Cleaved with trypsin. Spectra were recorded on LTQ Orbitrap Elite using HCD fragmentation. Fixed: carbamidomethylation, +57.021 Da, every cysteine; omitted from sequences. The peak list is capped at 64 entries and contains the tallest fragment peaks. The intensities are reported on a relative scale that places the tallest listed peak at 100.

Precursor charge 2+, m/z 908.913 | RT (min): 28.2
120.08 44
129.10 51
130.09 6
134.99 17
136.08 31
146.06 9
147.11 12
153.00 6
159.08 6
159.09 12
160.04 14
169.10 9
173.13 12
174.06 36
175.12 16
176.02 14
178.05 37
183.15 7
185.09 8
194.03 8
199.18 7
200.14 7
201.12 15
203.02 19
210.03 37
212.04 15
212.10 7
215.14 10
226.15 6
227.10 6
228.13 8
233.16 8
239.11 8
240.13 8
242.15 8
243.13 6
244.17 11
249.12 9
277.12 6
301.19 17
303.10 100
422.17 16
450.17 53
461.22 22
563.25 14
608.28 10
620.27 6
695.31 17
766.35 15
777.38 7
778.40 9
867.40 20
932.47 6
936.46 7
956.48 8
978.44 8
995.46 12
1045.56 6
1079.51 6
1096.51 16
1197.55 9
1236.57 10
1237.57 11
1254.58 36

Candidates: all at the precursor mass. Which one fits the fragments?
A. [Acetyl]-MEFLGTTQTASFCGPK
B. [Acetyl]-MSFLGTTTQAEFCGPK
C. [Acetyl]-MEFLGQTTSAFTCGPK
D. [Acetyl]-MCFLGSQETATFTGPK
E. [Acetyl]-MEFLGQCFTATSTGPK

A ([Acetyl]-MEFLGTTQTASFCGPK).

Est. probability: 0.99
Labelled peaks:
120.08	F immonium
129.10	y1-18
130.09	y1-17
146.06	a1
147.11	y1
159.08	int. GT
174.06	b1
226.15	y2-18
244.17	y2
249.12	int. EF-28
277.12	int. EF
301.19	y3
303.10	b2
422.17	a3
450.17	b3
461.22	y4
563.25	b4
608.28	y5
620.27	b5
695.31	y6
766.35	y7
867.40	y8
978.44	y9-17
995.46	y9
1096.51	y10
1197.55	y11
1236.57	y12-18
1237.57	y12-18 M+1
1254.58	y12